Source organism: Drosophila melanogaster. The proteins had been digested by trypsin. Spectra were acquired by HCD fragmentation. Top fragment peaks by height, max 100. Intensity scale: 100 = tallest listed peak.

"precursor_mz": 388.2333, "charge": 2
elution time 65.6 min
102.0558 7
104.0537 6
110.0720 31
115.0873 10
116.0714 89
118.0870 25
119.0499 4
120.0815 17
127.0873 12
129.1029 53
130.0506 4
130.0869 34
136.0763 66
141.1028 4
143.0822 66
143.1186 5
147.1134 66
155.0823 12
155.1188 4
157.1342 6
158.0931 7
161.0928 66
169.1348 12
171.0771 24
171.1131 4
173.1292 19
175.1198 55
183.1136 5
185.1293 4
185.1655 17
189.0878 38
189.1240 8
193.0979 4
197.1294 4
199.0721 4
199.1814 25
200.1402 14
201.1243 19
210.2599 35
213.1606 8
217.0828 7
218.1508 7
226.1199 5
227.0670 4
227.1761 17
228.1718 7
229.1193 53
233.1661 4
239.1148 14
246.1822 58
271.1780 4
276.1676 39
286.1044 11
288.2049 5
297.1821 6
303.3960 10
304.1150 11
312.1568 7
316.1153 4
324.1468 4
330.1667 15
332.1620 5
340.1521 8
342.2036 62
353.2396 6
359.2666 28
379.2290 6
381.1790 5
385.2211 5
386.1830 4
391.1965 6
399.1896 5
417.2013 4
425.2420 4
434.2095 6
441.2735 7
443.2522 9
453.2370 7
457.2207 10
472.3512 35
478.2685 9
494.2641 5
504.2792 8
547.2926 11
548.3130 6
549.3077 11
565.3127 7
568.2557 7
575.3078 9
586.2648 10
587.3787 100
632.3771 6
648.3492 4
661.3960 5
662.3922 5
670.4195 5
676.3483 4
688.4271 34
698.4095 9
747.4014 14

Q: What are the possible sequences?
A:
1. STDLLVK (confidence 0.99)

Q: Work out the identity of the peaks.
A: 129.1029 (y1-H2O), 130.0869 (y1-NH3), 147.1134 (y1), 161.0928 (a2), 171.0771 (b2-H2O), 189.0878 (b2), 228.1718 (y2-H2O), 246.1822 (y2), 286.1044 (b3-H2O), 304.1150 (b3), 312.1568 (int(TDL-H2O)), 330.1667 (int(TDL)), 342.2036 (int(DLL)), 359.2666 (y3), 379.2290 (prec-H2O++), 399.1896 (b4-H2O), 417.2013 (b4), 441.2735 (int(DLLV)), 443.2522 (int(TDLL)), 472.3512 (y4), 587.3787 (y5), 670.4195 (y6-H2O), 688.4271 (y6)

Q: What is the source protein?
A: Probable citrate synthase, mitochondrial (Cs1, Q9W401), residues 454 to 460; number of other genes with the same peptide: 1.

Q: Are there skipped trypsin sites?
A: None present.